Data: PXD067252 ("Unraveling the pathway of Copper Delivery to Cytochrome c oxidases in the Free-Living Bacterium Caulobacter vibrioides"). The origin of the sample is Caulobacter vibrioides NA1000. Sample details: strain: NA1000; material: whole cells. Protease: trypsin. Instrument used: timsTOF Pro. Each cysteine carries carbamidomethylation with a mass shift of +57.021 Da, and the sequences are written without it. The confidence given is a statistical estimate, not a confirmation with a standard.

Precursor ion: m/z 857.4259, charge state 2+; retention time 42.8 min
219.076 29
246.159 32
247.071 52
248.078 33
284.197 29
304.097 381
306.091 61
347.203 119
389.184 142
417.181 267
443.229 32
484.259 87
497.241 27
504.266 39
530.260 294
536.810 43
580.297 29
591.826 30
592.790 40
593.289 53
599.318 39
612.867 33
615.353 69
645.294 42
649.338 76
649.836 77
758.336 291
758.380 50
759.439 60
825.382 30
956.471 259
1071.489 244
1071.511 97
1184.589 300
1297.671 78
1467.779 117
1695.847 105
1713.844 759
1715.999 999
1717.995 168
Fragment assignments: y2 = 246.159, y3 = 347.203, y4 = 484.259, y6 = 758.336, y8 = 956.471, y9 = 1071.489, y10 = 1184.589, y10(2+) = 592.790, y11 = 1297.671, y11(2+) = 649.338, y13 = 1467.779, b2 = 247.071, b3 = 304.097, b4 = 417.181, b5 = 530.260, b7 = 758.380, y5-H2O = 580.297, a2 = 219.076, a4 = 389.184, precursor = 1713.844, int(GLI) = 284.197, y10(2+) iso1 = 593.289, y11(2+) iso1 = 649.836
Suggested sequence: DMGLILDVVCNHTAR, 99%
Precursor error: +2.0 ppm | Protein's organism: Caulobacter vibrioides | Observed mass: 1712.837 Da | Residues whose order the peaks leave open: D1-M2, C10-N11, A14-R15